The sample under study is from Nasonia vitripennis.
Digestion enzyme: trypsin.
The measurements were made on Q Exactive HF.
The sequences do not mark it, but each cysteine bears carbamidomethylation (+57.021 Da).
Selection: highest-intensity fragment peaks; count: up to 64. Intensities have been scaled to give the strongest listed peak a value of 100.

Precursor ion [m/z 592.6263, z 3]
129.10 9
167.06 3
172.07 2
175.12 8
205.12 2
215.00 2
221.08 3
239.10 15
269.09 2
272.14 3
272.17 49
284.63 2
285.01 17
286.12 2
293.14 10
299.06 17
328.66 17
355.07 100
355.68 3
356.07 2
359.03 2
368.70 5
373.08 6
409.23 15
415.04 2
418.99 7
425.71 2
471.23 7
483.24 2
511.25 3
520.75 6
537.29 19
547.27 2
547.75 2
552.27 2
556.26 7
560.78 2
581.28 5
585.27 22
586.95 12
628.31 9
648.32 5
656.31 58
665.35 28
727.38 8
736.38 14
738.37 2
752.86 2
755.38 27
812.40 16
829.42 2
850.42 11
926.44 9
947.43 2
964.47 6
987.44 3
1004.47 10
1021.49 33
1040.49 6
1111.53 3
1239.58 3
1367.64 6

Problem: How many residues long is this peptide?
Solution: Peptide length = 16 residues.

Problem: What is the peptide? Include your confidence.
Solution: RENANAVGNNAQQHPR
Confidence in the match: high, 99%

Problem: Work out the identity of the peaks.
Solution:
  172.07 int GN
  175.12 y_1
  205.12 y_3 2+
  272.17 y_2
  284.63 b_5-NH3 2+
  286.12 int GNN
  293.14 b_5 2+
  328.66 b_6 2+
  368.70 y_6 2+
  409.23 y_3
  425.71 y_7 2+
  471.23 b_4
  511.25 y_9 2+
  520.75 b_10 2+
  537.29 y_4
  547.75 b_11-NH3 2+
  552.27 y_10-NH3 2+
  556.26 b_11 2+
  560.78 y_10 2+
  585.27 b_5
  586.95 precursor-NH3 3+
  628.31 a_6
  648.32 y_5-NH3
  656.31 b_6
  665.35 y_5
  727.38 a_7
  736.38 y_6
  752.86 b_14 2+
  755.38 b_7
  812.40 b_8
  850.42 y_7
  926.44 b_9
  947.43 y_8-NH3
  964.47 y_8
  1004.47 y_9-NH3
  1021.49 y_9
  1040.49 b_10
  1111.53 b_11
  1239.58 b_12
  1367.64 b_13

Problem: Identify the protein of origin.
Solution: BAT2 N-terminal domain-containing protein (A0A7M7QR89), residues 1722 to 1737 (other genes whose proteins hold it: 21).

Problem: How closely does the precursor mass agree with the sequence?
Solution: The m/z calculates to 592.6263, so the error is 0.0 ppm.

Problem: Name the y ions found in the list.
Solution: y1, y2, y3, y4, y5, y6, y7, y8, y9 and y10.

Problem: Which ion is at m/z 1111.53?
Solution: Assignment for m/z 1111.53: b_11, i.e. the first 11 residues (RENANAVGNNA), charge 1+.